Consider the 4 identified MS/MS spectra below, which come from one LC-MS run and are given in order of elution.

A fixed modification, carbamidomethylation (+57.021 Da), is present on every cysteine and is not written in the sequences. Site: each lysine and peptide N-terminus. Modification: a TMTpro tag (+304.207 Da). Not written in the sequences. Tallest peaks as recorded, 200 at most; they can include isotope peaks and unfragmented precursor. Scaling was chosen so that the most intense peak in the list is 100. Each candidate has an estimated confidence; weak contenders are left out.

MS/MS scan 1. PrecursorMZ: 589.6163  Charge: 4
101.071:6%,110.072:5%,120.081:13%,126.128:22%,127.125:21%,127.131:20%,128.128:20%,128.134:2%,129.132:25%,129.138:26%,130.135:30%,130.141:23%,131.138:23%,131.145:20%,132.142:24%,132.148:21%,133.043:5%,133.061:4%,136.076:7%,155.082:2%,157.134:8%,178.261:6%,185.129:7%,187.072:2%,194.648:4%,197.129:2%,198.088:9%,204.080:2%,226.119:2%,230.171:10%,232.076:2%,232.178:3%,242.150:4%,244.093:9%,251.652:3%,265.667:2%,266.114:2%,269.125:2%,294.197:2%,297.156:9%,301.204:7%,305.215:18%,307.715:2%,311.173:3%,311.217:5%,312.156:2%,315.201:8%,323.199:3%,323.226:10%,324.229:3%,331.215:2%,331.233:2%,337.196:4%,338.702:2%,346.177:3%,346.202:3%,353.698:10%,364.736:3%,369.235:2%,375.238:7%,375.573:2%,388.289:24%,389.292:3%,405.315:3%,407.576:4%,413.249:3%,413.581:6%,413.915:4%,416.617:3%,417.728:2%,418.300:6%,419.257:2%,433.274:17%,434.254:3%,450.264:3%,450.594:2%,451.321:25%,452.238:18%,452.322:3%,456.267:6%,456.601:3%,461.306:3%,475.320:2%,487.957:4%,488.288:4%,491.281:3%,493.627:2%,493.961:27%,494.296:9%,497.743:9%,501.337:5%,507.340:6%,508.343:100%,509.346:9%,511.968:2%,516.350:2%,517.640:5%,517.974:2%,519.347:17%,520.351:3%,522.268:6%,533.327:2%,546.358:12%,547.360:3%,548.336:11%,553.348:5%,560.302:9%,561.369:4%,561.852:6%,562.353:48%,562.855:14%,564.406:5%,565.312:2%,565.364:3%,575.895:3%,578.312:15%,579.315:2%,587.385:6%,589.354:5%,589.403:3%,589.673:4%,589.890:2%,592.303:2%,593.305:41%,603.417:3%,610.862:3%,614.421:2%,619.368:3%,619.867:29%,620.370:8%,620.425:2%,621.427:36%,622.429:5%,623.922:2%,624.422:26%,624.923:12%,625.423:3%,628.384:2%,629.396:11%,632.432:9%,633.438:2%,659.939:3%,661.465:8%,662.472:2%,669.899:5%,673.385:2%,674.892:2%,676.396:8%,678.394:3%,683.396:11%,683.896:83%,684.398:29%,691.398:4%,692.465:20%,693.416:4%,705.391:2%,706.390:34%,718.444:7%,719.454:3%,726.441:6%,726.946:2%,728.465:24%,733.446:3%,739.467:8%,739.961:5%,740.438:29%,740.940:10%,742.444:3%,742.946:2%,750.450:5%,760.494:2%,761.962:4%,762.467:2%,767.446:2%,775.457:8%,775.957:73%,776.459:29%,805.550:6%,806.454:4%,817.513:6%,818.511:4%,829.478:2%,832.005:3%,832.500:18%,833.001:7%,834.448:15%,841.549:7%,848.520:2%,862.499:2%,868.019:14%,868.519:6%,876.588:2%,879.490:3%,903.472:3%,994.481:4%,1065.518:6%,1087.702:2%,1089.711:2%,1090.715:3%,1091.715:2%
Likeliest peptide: EGSLKDQLALAIGK (99%)
Assignments: 101.071 [imm Q], 126.128 [reporter ion], 127.125 [reporter ion], 127.131 [reporter ion], 128.128 [reporter ion], 128.134 [reporter ion], 129.132 [reporter ion], 129.138 [reporter ion], 130.135 [reporter ion], 130.141 [reporter ion], 131.138 [reporter ion], 131.145 [reporter ion], 132.142 [reporter ion], 132.148 [reporter ion], 157.134 [internal LA-CO], 185.129 [internal LA], 242.150 [internal QL], 244.093 [internal DQ], 305.215 [intact tag], 311.217 [y_3++], 434.254 [b_1], 451.321 [y_1], 452.322 [y_1 isotope], 491.281 [b_2], 508.343 [y_2], 509.346 [y_2 isotope], 548.336 [internal KD], 553.348 [b_5-H2O++], 560.302 [b_3-H2O], 562.353 [b_5++], 562.855 [b_5++ isotope], 578.312 [b_3], 579.315 [b_3 isotope], 603.417 [y_3-H2O], 610.862 [b_6-H2O++], 619.867 [b_6++], 620.370 [b_6++ isotope], 621.427 [y_3], 622.429 [y_3 isotope], 673.385 [b_4-H2O], 674.892 [b_7-H2O++], 676.396 [internal KDQ], 683.896 [b_7++], 684.398 [b_7++ isotope], 691.398 [b_4], 692.465 [y_4], 740.438 [b_8++], 740.940 [b_8++ isotope], 767.446 [b_9-NH3++], 775.957 [b_9++], 776.459 [b_9++ isotope], 805.550 [y_5], 832.500 [b_10++], 833.001 [b_10++ isotope], 868.019 [b_11++], 868.519 [b_11++ isotope], 876.588 [y_6]

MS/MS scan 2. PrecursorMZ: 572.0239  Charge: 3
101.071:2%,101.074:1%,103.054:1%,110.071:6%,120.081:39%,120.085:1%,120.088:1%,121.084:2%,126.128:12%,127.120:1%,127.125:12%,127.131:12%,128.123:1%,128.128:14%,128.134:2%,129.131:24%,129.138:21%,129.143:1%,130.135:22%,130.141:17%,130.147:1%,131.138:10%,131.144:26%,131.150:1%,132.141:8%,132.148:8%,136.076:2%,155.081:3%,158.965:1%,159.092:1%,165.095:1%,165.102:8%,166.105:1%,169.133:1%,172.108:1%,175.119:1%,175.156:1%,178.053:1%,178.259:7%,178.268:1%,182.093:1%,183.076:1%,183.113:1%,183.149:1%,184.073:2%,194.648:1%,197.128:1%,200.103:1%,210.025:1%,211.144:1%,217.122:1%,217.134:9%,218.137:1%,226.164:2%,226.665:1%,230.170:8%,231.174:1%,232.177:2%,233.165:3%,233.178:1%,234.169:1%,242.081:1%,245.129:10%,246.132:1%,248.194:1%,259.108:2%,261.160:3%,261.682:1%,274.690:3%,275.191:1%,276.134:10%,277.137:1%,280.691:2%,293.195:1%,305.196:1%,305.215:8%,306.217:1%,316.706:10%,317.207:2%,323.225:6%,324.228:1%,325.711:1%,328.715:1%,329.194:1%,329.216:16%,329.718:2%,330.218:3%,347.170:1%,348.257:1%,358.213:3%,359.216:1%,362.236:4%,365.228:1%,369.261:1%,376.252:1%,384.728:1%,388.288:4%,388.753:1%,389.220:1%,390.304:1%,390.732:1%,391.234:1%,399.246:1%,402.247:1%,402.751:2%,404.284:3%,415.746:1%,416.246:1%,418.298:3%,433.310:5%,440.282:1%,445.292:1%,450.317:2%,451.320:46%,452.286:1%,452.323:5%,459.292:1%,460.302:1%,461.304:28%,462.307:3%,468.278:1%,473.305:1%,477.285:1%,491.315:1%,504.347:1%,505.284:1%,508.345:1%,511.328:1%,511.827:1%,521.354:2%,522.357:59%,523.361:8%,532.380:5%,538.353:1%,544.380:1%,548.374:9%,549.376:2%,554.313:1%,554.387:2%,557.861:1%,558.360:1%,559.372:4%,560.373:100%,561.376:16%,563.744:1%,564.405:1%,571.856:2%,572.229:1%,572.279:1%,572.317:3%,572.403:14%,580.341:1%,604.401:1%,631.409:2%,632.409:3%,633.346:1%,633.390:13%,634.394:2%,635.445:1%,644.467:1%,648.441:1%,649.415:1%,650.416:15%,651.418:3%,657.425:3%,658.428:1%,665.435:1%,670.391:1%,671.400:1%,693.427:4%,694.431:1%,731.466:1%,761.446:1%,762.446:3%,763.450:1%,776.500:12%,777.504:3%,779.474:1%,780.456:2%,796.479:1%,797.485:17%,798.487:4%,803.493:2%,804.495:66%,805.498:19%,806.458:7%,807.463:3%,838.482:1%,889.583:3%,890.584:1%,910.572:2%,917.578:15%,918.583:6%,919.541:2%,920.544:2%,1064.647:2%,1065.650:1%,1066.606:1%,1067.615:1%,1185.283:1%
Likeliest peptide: GVVPFIFQAK (99%)
Assignments: 101.071 [imm Q], 120.081 [imm F], 121.084 [imm F isotope], 126.128 [reporter ion], 127.120 [reporter ion], 127.125 [reporter ion], 127.131 [reporter ion], 128.123 [reporter ion], 128.128 [reporter ion], 128.134 [reporter ion], 129.131 [reporter ion], 129.138 [reporter ion], 129.143 [reporter ion], 130.135 [reporter ion], 130.141 [reporter ion], 130.147 [reporter ion], 131.138 [reporter ion], 131.144 [reporter ion], 131.150 [reporter ion], 132.141 [reporter ion], 132.148 [reporter ion], 169.133 [internal VP-CO], 172.108 [internal QA-CO], 197.128 [internal VP], 200.103 [internal QA], 217.134 [internal PF-CO], 218.137 [internal PF-CO isotope], 226.164 [y_1++], 226.665 [y_1++ isotope], 233.165 [internal FI-CO], 234.169 [internal FI-CO isotope], 245.129 [internal PF], 246.132 [internal PF isotope], 261.160 [internal FI], 261.682 [y_2++], 276.134 [internal FQ], 277.137 [internal FQ isotope], 305.215 [intact tag], 306.217 [intact tag isotope], 325.711 [y_3++], 347.170 [internal FQA], 358.213 [internal PFI], 359.216 [internal PFI isotope], 362.236 [b_1], 389.220 [internal IFQ], 390.732 [y_4-NH3++], 391.234 [y_4-NH3++ isotope], 399.246 [y_4++], 433.310 [a_2], 451.320 [y_1], 452.323 [y_1 isotope], 461.304 [b_2], 462.307 [b_2 isotope], 504.347 [y_2-H2O], 505.284 [internal PFIF], 522.357 [y_2], 523.361 [y_2 isotope], 532.380 [a_3], 560.373 [b_3], 561.376 [b_3 isotope], 632.409 [y_3-H2O], 633.390 [y_3-NH3], 634.394 [y_3-NH3 isotope], 650.416 [y_3], 651.418 [y_3 isotope], 657.425 [b_4], 658.428 [b_4 isotope], 776.500 [a_5], 777.504 [a_5 isotope], 779.474 [y_4-H2O], 780.456 [y_4-NH3], 797.485 [y_4], 798.487 [y_4 isotope], 804.495 [b_5], 805.498 [b_5 isotope], 889.583 [a_6], 890.584 [a_6 isotope], 910.572 [y_5], 917.578 [b_6], 918.583 [b_6 isotope], 1064.647 [b_7], 1065.650 [b_7 isotope]

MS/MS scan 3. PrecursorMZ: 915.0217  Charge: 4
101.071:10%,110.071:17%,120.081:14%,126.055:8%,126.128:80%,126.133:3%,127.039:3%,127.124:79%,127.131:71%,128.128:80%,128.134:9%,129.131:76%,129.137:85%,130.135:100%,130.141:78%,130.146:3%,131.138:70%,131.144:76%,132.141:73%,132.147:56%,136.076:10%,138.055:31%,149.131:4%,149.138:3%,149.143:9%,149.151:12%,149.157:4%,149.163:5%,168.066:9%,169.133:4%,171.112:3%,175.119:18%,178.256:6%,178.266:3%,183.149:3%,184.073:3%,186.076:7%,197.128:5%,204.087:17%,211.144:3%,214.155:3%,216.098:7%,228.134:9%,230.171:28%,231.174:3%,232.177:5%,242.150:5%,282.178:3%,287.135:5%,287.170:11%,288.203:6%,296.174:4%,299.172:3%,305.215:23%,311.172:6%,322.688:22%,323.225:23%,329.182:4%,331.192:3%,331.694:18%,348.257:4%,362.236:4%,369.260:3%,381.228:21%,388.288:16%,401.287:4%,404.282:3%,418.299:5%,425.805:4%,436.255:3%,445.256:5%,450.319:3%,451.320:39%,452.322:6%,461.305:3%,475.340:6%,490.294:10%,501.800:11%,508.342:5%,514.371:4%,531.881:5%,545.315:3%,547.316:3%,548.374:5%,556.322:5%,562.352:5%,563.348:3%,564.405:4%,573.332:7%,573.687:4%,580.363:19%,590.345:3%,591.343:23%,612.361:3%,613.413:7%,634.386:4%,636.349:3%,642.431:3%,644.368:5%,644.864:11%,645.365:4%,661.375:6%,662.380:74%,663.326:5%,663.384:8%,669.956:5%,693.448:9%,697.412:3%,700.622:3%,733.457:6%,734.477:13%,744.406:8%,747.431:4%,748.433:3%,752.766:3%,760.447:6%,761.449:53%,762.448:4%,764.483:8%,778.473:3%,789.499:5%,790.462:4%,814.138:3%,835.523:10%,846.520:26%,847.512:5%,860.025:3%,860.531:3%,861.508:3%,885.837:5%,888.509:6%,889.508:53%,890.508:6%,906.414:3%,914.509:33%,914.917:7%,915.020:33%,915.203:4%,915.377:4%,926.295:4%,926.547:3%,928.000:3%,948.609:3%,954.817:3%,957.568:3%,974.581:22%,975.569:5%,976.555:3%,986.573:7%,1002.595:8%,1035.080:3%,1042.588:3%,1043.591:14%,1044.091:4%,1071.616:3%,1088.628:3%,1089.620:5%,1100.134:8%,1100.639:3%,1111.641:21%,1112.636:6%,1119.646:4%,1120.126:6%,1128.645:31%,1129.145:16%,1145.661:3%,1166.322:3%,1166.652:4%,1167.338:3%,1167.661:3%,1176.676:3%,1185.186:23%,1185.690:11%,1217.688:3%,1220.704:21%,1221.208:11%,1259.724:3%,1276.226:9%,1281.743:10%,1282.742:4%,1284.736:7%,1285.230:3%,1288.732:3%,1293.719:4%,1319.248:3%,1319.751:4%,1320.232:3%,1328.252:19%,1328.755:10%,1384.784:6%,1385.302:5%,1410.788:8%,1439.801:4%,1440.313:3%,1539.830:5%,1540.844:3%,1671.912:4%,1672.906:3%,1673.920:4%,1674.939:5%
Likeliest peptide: GQTAVQISQALGLNKEEGIHQGFQLLLR (99%)
Assignments: 101.071 [imm Q], 110.071 [imm H], 120.081 [imm F], 126.128 [reporter ion], 126.133 [reporter ion], 127.124 [reporter ion], 127.131 [reporter ion], 128.128 [reporter ion], 128.134 [reporter ion], 129.131 [reporter ion], 129.137 [reporter ion], 130.135 [reporter ion], 130.141 [reporter ion], 130.146 [reporter ion], 131.138 [reporter ion], 131.144 [reporter ion], 132.141 [reporter ion], 132.147 [reporter ion], 171.112 [internal AV], 175.119 [y_1], 214.155 [internal QI-CO], 216.098 [internal SQ], 228.134 [internal VQ], 242.150 [internal QI], 287.135 [internal SQA], 288.203 [y_2], 299.172 [internal AVQ], 305.215 [intact tag], 311.172 [internal QIS-H2O], 329.182 [internal QIS], 362.236 [b_1], 401.287 [y_3], 490.294 [b_2], 514.371 [y_4], 556.322 [y_9++], 562.352 [internal KE], 563.348 [a_3], 573.332 [b_3-H2O], 591.343 [b_3], 634.386 [a_4], 642.431 [y_5], 644.368 [b_4-H2O], 662.380 [b_4], 663.384 [b_4 isotope], 733.457 [a_5], 752.766 [y_17+++], 761.449 [b_5], 762.448 [b_5 isotope], 789.499 [y_6], 790.462 [y_18+++], 814.138 [y_19+++], 846.520 [y_7], 861.508 [a_6], 885.837 [y_21+++], 889.508 [b_6], 890.508 [b_6 isotope], 915.020 [prec++++], 974.581 [y_8], 986.573 [y_14++], 1002.595 [b_7], 1035.080 [y_15-NH3++], 1043.591 [y_15++], 1044.091 [y_15++ isotope], 1071.616 [b_8-H2O], 1089.620 [b_8], 1100.134 [y_16++], 1100.639 [y_16++ isotope], 1111.641 [y_9], 1112.636 [y_9 isotope], 1119.646 [y_17-H2O++], 1120.126 [y_17-NH3++], 1128.645 [y_17++], 1129.145 [y_17++ isotope], 1176.676 [y_18-NH3++], 1185.186 [y_18++], 1185.690 [y_18++ isotope], 1217.688 [b_9], 1220.704 [y_19++], 1221.208 [y_19++ isotope], 1276.226 [y_20-NH3++], 1281.743 [y_11], 1282.742 [y_11 isotope], 1284.736 [y_20++], 1285.230 [y_20++ isotope], 1319.248 [y_21-H2O++], 1319.751 [y_21-H2O++ isotope], 1328.252 [y_21++], 1328.755 [y_21++ isotope], 1384.784 [y_22++], 1410.788 [y_12], 1539.830 [y_13], 1540.844 [y_13 isotope]

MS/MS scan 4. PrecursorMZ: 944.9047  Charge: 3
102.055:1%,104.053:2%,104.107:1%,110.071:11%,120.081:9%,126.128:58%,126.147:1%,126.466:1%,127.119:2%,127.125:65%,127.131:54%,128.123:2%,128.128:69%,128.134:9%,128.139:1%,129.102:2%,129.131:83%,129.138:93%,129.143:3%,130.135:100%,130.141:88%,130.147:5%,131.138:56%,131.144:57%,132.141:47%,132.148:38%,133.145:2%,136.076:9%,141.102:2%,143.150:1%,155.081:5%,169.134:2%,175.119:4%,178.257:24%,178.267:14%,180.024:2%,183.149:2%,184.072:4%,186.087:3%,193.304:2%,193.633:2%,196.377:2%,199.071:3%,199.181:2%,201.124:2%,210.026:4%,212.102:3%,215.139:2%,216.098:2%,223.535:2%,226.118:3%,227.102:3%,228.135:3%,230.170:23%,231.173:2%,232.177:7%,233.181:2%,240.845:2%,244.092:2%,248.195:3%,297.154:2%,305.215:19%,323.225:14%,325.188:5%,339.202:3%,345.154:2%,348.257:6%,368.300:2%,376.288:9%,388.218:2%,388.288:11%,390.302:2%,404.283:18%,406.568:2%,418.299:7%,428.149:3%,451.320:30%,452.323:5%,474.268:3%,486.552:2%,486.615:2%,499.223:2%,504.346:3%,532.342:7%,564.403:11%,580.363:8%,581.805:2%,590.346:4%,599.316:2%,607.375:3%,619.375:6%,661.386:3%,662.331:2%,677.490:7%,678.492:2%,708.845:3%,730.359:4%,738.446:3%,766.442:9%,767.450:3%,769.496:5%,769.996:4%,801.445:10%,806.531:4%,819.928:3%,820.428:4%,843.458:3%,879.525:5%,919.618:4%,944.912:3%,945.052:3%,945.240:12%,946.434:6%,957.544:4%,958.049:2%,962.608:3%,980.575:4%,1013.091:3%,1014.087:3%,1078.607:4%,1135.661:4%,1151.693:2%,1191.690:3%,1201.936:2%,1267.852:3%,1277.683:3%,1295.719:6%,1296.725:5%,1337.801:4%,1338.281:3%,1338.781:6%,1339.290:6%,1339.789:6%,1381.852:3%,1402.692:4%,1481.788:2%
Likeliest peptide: VQSFLTSLDGEKLELLK (99%)
Assignments: 102.055 [imm E], 120.081 [imm F], 126.128 [reporter ion], 127.119 [reporter ion], 127.125 [reporter ion], 127.131 [reporter ion], 128.123 [reporter ion], 128.128 [reporter ion], 128.134 [reporter ion], 128.139 [reporter ion], 129.131 [reporter ion], 129.138 [reporter ion], 129.143 [reporter ion], 130.135 [reporter ion], 130.141 [reporter ion], 130.147 [reporter ion], 131.138 [reporter ion], 131.144 [reporter ion], 132.141 [reporter ion], 132.148 [reporter ion], 133.145 [reporter ion], 305.215 [intact tag], 376.288 [a_1], 404.283 [b_1], 451.320 [y_1], 452.323 [y_1 isotope], 504.346 [a_2], 532.342 [b_2], 564.403 [y_2], 619.375 [b_3], 677.490 [y_3], 678.492 [y_3 isotope], 738.446 [a_4], 766.442 [b_4], 767.450 [b_4 isotope], 769.496 [y_8++], 769.996 [y_8++ isotope], 806.531 [y_4], 879.525 [b_5], 919.618 [y_5], 957.544 [b_12++], 958.049 [b_12++ isotope], 980.575 [b_6], 1014.087 [b_13++], 1078.607 [b_14++], 1191.690 [b_16++], 1295.719 [b_9], 1296.725 [b_9 isotope], 1481.788 [b_11]

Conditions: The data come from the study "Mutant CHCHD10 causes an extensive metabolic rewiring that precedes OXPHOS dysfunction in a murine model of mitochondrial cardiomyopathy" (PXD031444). The sample under study is from Mus musculus. Sample details: material: heart. The protease used was trypsin. The instrument in this experiment was Orbitrap Fusion Lumos; ions were fragmented by HCD.